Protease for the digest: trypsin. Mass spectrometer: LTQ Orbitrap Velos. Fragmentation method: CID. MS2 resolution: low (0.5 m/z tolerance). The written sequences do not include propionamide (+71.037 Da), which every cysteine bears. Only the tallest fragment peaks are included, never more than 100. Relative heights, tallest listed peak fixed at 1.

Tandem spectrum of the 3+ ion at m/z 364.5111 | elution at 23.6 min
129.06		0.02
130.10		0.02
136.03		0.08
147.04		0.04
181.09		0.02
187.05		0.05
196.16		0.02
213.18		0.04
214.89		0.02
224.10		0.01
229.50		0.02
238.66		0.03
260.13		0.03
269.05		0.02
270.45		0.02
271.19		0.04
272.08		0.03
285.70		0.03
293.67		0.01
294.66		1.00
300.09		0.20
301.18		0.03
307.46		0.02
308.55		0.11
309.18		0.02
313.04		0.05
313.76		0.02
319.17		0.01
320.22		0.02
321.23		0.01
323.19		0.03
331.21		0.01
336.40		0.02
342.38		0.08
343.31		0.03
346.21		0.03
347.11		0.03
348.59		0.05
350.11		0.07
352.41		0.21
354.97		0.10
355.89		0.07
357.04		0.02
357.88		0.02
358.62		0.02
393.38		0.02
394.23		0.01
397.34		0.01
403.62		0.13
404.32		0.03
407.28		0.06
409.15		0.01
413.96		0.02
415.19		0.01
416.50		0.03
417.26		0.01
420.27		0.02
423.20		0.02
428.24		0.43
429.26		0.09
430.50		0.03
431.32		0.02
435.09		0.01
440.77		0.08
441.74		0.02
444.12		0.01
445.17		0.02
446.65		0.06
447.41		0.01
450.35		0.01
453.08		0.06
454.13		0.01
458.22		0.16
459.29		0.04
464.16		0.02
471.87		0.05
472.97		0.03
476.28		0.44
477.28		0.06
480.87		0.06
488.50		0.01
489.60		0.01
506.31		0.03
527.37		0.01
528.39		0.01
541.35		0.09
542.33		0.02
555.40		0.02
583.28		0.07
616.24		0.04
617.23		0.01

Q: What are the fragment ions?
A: y1 +K at 147.04; y2 +I at 260.13; y4 +DT at 476.28; b4 at 453.08; b5 +Y at 616.24; b5++ at 308.55; y4-H2O at 458.22; b5-H2O++ or b5-NH3++ at 300.09; y7-NH3++ or y7-H2O++ at 403.62; immonium Y at 136.03; b4 isotope at 454.13; y4-H2O isotope at 459.29; y4 isotope at 477.28; b5 isotope at 617.23

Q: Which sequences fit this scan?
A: MHSPYDTIK [0.99]

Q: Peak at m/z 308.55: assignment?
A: m/z 308.55 is labelled b5++, which refers to the first 5 residues (MHSPY), charge 2+.

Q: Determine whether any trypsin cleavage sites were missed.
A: None were missed.